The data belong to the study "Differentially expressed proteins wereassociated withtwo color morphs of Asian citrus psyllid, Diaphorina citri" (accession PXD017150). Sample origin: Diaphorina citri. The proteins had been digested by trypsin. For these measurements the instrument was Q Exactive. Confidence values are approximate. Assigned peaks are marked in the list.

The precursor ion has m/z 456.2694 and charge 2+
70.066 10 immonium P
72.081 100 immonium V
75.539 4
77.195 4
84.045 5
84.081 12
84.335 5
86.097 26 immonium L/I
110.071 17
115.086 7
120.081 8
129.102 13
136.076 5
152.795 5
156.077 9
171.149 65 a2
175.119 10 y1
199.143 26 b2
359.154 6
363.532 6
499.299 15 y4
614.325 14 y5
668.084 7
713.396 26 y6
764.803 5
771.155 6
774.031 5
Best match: VVVDNPLR - 99%
Modified residues: none
Elemental formula: C40H70N12O12
Theoretical neutral mass: 910.5236 Da
Intensity explained: 69%
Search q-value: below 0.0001
Organism: Diaphorina citri
Order taken from the database: N5-L7